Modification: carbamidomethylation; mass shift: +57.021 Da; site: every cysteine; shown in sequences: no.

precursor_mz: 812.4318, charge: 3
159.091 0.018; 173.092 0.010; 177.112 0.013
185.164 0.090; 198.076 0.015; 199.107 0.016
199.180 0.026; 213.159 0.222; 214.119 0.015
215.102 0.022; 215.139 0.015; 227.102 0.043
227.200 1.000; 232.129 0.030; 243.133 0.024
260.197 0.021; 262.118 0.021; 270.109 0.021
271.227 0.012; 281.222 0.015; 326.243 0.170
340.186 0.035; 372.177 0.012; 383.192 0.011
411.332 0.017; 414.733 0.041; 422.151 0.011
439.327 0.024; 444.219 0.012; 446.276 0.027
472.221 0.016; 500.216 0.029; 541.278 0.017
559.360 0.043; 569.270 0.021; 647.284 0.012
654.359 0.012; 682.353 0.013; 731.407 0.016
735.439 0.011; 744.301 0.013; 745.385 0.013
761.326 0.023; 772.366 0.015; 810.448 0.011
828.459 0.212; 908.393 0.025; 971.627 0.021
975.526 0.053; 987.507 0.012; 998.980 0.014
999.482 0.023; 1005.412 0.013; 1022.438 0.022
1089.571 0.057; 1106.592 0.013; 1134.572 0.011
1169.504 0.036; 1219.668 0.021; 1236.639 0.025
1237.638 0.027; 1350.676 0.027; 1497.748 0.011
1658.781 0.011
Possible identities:
  VILIPELCFNFNFPGDLWLK	99%
Calculated mass: 2434.2759 Da
Mass error: -1.0 ppm
Cleavages seen: 13 of 19
Observed mass: 2434.274 Da
Peak identities:
159.091 0.018 W immonium; 173.092 0.010 none; 177.112 0.013 none
185.164 0.090 a2; 198.076 0.015 none; 199.107 0.016 none
199.180 0.026 none; 213.159 0.222 b2; 214.119 0.015 none
215.102 0.022 none; 215.139 0.015 none; 227.102 0.043 none
227.200 1.000 none; 232.129 0.030 none; 243.133 0.024 none
260.197 0.021 y2; 262.118 0.021 none; 270.109 0.021 internal PGD
271.227 0.012 none; 281.222 0.015 none; 326.243 0.170 b3
340.186 0.035 internal IPE; 372.177 0.012 none; 383.192 0.011 internal PGDL
411.332 0.017 a4; 414.733 0.041 y7++; 422.151 0.011 internal CFN
439.327 0.024 b4; 444.219 0.012 none; 446.276 0.027 y3
472.221 0.016 internal GDLW; 500.216 0.029 internal PELC; 541.278 0.017 none
559.360 0.043 y4; 569.270 0.021 internal PGDLW; 647.284 0.012 internal PELCF
654.359 0.012 none; 682.353 0.013 internal PGDLWL; 731.407 0.016 y6
735.439 0.011 none; 744.301 0.013 none; 745.385 0.013 none
761.326 0.023 internal PELCFN; 772.366 0.015 none; 810.448 0.011 y7-H2O
828.459 0.212 y7; 908.393 0.025 none; 971.627 0.021 none
975.526 0.053 y8; 987.507 0.012 none; 998.980 0.014 y16++
999.482 0.023 y16++ 13C; 1005.412 0.013 none; 1022.438 0.022 none
1089.571 0.057 y9; 1106.592 0.013 none; 1134.572 0.011 none
1169.504 0.036 none; 1219.668 0.021 none; 1236.639 0.025 y10
1237.638 0.027 y10 13C; 1350.676 0.027 y11; 1497.748 0.011 y12
1658.781 0.011 none

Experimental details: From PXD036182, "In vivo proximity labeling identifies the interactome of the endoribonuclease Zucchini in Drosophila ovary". Sample species: Drosophila melanogaster. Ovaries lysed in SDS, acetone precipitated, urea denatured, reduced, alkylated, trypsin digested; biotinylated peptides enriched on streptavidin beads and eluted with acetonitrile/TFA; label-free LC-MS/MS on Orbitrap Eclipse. The sample: material: ovary; extract: streptavidin-enriched biotinylated peptides. Protease for the digest: trypsin. Precursors were fragmented using HCD; instrument: Orbitrap Eclipse.